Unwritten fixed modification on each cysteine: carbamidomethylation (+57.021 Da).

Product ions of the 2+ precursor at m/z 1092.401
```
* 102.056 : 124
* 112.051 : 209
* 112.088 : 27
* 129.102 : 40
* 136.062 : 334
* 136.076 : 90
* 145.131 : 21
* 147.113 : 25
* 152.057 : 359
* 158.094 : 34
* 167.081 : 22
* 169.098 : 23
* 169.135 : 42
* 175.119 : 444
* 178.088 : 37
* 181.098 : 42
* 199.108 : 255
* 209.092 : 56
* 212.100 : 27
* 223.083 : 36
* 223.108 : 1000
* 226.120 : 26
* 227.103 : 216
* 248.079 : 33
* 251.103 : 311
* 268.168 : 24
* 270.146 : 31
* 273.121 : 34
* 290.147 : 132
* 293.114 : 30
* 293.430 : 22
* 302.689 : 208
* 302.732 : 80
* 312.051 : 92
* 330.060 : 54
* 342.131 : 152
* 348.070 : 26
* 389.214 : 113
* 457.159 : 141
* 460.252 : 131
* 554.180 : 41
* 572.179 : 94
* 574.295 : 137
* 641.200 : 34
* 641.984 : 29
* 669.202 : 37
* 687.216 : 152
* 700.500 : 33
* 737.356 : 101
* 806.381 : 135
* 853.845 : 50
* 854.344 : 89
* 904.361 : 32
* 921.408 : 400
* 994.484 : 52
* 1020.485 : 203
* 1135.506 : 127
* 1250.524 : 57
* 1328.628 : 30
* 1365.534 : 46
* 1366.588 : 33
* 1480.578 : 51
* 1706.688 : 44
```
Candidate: SYEPEDDDDVDS(+79.97)YNAVDR
Probability: 99%
Lower-ranked matches: n/a
Monoisotopic mass: 2182.7852 Da; Share of listed intensity explained: 70%; Cleavages seen: 8 of 17; Measured neutral mass: 2182.787 Da; Order taken from the database: S1-Y2, E3-D11
Annotated peaks: 175.119 -> y1, 290.147 -> y2, 389.214 -> y3, 460.252 -> y4, 574.295 -> y5, 737.356 -> y6, 904.361 -> y7, 251.103 -> b2, 158.094 -> y1-NH3, 273.121 -> y2-NH3, 806.381 -> y7-H3PO4, 921.408 -> y8-H3PO4, 1020.485 -> y9-H3PO4, 1135.506 -> y10-H3PO4, 1250.524 -> y11-H3PO4, 1480.578 -> y13-H3PO4, 1706.688 -> y15-H3PO4, 853.845 -> y15-H3PO4++, 223.108 -> a2, 199.108 -> int EP-CO, 209.092 -> int EP-H2O, 227.103 -> int EP, 293.114 -> int YE, 342.131 -> int PED, 457.159 -> int PEDD, 572.179 -> int PEDDD, 687.216 -> int PEDDDD, 102.056 -> E immonium, 112.088 -> R-NH3 immonium, 136.076 -> Y immonium, 854.344 -> y15-H3PO4++ iso1

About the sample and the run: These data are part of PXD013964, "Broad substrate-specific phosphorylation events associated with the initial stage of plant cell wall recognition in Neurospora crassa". organism=Neurospora crassa. Conditions of this sample: strain: FGSC 2489; genotype: wild type; medium: Vogel's salts, pre-grown on 2% sucrose; treatment: glucomannodextrins; dose: 2 mM; time: 2 minute; extract: IMAC phosphopeptide enrichment. The experiment used Q Exactive as its mass spectrometer.